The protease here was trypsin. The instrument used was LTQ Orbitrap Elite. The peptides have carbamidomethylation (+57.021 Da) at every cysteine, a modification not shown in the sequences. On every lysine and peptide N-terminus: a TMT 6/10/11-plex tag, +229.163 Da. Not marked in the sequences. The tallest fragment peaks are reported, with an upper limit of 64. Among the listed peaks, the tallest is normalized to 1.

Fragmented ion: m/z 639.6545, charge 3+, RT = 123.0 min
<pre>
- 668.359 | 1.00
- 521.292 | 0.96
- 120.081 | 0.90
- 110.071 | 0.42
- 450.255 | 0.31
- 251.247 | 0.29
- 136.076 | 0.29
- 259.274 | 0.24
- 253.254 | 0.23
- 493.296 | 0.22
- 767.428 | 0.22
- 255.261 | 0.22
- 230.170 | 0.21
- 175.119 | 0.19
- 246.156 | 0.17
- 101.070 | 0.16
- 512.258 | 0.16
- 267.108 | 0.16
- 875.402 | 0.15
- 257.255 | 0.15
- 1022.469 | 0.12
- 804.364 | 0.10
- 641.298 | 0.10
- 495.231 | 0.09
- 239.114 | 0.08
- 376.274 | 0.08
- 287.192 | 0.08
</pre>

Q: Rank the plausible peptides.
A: GYAFVQFAYEHEAR (99%)

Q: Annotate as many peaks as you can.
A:
  668.359 b4
  521.292 b3
  120.081 imm F
  110.071 imm H
  450.255 b2
  136.076 imm Y
  493.296 a3
  767.428 b5
  230.170 intact tag
  175.119 y1
  246.156 y2
  101.070 imm Q
  512.258 y4
  267.108 internal-EH
  875.402 y7
  1022.469 y8
  804.364 y6
  641.298 y5
  495.231 y4-17
  239.114 internal-EH-28
  287.192 b1

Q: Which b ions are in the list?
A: b1, b2, b3, b4 and b5.